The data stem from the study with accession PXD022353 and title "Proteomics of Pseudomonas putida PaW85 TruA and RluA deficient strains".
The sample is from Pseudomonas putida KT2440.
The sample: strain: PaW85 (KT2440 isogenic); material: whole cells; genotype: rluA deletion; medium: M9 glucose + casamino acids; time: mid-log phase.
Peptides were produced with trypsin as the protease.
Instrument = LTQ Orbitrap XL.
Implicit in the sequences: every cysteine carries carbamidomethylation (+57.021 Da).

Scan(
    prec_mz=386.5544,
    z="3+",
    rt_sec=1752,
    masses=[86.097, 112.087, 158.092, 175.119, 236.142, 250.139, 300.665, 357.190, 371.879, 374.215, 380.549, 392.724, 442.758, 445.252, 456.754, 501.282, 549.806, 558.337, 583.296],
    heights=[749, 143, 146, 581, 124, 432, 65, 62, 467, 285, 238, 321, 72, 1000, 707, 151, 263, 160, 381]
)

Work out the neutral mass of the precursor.
Neutral mass = 3 × (m/z − 1.00728) = 1156.641 Da.

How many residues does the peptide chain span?
A total of 10 residues.

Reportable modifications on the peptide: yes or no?
No reportable modification.

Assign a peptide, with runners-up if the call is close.
RRGETLAQAR
P(correct): 0.99
Alternatives: none

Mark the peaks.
[(86.097, "immonium L/I"), (112.087, "immonium R-NH3"), (158.092, "y1-NH3"), (175.119, "y1"), (250.139, "b4^2"), (300.665, "b5^2"), (357.190, "y3-NH3"), (374.215, "y3"), (380.549, "p-H2O^3"), (392.724, "b7^2"), (445.252, "y4"), (456.754, "b8^2"), (501.282, "y9^2"), (558.337, "y5"), (583.296, "b5-NH3")]

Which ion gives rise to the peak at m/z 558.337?
What appears at m/z 558.337 is y5, namely the last 5 residues (LAQAR), charge 1+.